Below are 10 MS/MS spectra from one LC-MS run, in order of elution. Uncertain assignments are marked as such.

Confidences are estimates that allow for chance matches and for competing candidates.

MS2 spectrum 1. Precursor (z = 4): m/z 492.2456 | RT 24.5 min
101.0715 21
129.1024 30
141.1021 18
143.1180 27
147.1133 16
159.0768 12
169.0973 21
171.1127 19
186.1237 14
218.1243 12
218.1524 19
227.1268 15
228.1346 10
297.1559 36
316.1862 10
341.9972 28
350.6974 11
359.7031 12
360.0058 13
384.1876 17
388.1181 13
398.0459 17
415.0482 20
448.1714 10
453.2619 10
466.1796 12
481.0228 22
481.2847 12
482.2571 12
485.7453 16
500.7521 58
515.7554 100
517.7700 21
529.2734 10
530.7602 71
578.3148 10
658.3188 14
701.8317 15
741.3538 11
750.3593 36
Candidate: VAPAQPSEEGPGRKDE(+57.02)NK (prob. 20%) / VAPAQPSEEGPGRKD(+57.02)ENK (prob. 15%)
Fragment assignments (first sequence):
mz,ion
101.07,Imm-Q
129.10,y1-H2O
143.12,a2
147.11,y1
171.11,b2
529.27,y9^2
658.32,y11^2
701.83,y12^2
741.35,y13-H2O^2
750.36,y13^2

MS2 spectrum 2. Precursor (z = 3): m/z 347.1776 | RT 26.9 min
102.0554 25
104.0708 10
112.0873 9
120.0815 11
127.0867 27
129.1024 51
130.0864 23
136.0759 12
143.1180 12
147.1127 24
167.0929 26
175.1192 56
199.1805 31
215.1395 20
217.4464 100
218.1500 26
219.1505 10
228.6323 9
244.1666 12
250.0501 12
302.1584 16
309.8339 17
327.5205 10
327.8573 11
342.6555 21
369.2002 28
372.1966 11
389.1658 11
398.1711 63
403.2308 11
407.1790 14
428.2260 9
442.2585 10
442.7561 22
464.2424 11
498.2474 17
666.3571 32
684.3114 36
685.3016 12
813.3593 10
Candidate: LLEGEEH(+57.02)R (prob. 75%)
Fragment assignments:
mz,ion
102.06,Imm-E
112.09,Imm-R-NH3
175.12,y1
199.18,a2
342.66,y5^2
369.20,y2
398.17,y6-H2O^2
407.18,y6^2
498.25,y3
684.31,y5
813.36,y6

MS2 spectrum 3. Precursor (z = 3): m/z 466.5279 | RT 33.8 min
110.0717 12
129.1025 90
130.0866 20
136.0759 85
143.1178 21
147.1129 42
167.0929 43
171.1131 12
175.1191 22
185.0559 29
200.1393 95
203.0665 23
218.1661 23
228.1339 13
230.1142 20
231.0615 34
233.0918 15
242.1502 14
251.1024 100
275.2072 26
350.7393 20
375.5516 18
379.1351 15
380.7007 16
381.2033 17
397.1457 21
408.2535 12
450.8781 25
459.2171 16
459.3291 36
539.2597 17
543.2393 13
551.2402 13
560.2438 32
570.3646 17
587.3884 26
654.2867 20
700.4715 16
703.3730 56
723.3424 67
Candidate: DYSDH(+57.02)PSGGSYR (prob. 40%)
Fragment assignments:
mz,ion
110.07,Imm-H
136.08,Imm-Y
175.12,y1
251.10,a2
379.14,internal-SDH(+57.02)-H2O
397.15,internal-SDH(+57.02)
459.22,y8^2
539.26,y5
551.24,y10-H2O^2
560.24,y10^2
723.34,y7

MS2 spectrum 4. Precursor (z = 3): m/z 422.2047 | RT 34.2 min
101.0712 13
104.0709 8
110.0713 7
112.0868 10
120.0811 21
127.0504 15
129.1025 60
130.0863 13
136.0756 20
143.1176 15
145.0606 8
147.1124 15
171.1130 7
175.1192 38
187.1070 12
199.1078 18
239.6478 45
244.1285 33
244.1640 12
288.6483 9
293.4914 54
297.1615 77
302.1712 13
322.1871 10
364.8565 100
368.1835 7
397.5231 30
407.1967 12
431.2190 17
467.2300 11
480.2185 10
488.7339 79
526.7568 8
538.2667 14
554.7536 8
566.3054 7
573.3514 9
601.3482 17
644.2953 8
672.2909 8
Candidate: unknown

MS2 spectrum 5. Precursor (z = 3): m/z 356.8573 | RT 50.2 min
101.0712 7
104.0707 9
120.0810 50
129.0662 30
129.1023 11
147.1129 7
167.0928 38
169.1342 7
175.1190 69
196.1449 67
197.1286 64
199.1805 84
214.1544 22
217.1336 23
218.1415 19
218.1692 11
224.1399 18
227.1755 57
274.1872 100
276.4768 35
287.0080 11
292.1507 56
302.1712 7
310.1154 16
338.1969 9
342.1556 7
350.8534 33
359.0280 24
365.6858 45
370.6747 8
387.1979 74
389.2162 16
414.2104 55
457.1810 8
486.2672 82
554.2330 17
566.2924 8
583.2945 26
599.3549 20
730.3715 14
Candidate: QIPFH(+57.02)DVR (prob. 75%)
Fragment assignments:
mz,ion
101.07,a1
120.08,Imm-F
175.12,y1
214.15,a2
224.14,b2-H2O
274.19,y2
276.48,y6^3
292.15,y4^2
310.12,internal-H(+57.02)D
342.16,internal-FH(+57.02)
350.85,parent-H2O^3
365.69,y5^2
389.22,y3
414.21,y6^2
457.18,internal-FH(+57.02)D
486.27,b4
554.23,internal-PFH(+57.02)D
583.29,y4
730.37,y5

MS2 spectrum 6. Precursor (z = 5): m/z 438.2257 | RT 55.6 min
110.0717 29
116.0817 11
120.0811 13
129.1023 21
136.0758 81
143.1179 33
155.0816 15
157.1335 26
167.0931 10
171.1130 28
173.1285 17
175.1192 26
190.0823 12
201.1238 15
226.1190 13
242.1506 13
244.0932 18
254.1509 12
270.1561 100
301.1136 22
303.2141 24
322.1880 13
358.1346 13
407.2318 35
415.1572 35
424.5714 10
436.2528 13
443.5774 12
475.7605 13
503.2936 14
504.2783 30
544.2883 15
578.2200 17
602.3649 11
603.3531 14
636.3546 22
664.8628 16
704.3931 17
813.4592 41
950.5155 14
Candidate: (+57.02)-DQNYPGAIAIHHPNVAEKR (prob. 60%) / D(+57.02)QNYPGAIAIHHPNVAEKR (prob. 10%)
Fragment assignments (first sequence):
mz,ion
110.07,Imm-H
136.08,Imm-Y
143.12,internal-VA-CO
155.08,internal-PG
171.11,internal-VA
175.12,y1
226.12,internal-PGA
242.15,internal-GAI
301.11,b2
303.21,y2
322.19,internal-AIH
407.23,y7^2
415.16,b3
424.57,y11^3
475.76,y8^2
503.29,y4
544.29,y9^2
578.22,b4
602.36,y5
636.35,y11^2
813.46,y7
950.52,y8

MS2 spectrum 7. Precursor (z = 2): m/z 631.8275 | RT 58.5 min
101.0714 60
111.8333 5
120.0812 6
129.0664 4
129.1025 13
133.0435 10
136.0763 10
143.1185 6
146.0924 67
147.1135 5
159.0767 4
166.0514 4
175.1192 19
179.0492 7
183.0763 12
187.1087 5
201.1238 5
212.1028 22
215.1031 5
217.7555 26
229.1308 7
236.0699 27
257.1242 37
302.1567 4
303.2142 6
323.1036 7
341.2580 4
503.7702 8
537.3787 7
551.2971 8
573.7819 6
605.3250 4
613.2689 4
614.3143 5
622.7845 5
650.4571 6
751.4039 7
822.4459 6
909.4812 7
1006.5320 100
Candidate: (+57.02)-AQPSASLGVGYR (prob. 85%)
Fragment assignments:
mz,ion
101.07,a1
129.07,b1
136.08,Imm-Y
159.08,internal-SA
175.12,y1
201.12,internal-SL
229.13,a2
257.12,b2
503.77,y10^2
551.30,y5
751.40,y7
822.45,y8
909.48,y9
1006.53,y10

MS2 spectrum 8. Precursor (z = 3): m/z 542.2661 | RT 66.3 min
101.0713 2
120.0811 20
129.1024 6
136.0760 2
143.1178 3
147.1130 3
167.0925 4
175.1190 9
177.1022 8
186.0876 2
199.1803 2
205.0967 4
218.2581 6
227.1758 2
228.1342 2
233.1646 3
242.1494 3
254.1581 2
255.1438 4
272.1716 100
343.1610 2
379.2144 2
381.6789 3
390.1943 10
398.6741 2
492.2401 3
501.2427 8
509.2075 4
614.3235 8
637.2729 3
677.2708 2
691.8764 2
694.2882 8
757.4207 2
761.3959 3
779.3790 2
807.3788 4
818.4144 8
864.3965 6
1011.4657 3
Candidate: ANEH(+57.02)QGIGFLNDPR (prob. 50%) / ANE(+57.02)HQGIGFLNDPR (prob. 15%) / (+57.02)-ANEHQGIGFLNDPR (prob. 10%)
Fragment assignments (first sequence):
mz,ion
101.07,Imm-Q
120.08,Imm-F
175.12,y1
177.10,internal-GF-CO
186.09,b2
205.10,internal-GF
228.13,internal-LN
255.14,y2-NH3
272.17,y2
343.16,internal-LND
501.24,y4
509.21,b4
614.32,y5
637.27,b5
677.27,b6-NH3
694.29,b6
761.40,y6
779.38,a7
807.38,b7
818.41,y7
864.40,b8
1011.47,b9

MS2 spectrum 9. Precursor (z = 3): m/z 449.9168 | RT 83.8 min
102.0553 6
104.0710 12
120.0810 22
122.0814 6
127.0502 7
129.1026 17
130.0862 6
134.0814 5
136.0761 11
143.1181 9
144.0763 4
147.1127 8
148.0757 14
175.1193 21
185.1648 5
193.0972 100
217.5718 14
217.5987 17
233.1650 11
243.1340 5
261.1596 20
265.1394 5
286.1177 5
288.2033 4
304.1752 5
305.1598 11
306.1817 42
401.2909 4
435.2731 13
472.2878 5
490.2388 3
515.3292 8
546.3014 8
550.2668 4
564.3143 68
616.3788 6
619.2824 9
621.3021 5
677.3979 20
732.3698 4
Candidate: RFE(+57.02)ELTNLIR (prob. 45%) / RFEE(+57.02)LTNLIR (prob. 25%) / (+57.02)-RFEELTNLIR (prob. 5%)
Fragment assignments (first sequence):
mz,ion
102.06,Imm-E
120.08,Imm-F
144.08,b2-NH3^2
175.12,y1
288.20,y2
304.18,b2
401.29,y3
490.24,b3
515.33,y4
616.38,y5
619.28,b4
732.37,b5

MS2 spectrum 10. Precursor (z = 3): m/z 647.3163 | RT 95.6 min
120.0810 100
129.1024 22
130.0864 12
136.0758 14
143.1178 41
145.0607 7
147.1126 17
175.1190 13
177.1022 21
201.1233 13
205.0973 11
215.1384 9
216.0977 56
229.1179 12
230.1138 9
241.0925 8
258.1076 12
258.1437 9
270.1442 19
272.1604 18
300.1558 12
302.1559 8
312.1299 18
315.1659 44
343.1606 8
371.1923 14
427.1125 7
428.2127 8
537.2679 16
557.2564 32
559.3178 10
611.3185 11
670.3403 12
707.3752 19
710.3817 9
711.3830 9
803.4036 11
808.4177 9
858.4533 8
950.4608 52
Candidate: (+57.02)-LEQELFSGGNTGINFEK (prob. 55%) / LE(+57.02)QELFSGGNTGINFEK (prob. 20%)
Fragment assignments (first sequence):
mz,ion
120.08,Imm-F
129.10,y1-H2O
130.09,y1-NH3
143.12,a1
145.06,internal-SG
147.11,y1
216.10,internal-NT
230.11,internal-EQ-CO
258.11,internal-EQ
258.14,y2-H2O
272.16,a2
300.16,b2
371.19,internal-QEL
428.21,b3
537.27,y4
557.26,b4
670.34,b5
707.38,y6
808.42,y7

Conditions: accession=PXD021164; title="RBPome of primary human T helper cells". Sample: Homo sapiens. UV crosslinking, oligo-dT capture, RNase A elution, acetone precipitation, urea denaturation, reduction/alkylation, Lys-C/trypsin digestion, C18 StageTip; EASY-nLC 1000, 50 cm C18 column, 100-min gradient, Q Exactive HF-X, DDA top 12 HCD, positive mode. Recorded for this sample: material: CD4+ T helper cells (TH0 culture); treatment: UV crosslinking; extract: oligo-dT RNA interactome capture eluate, RNase treated. The protease here was trypsin. Fragmentation technique: HCD.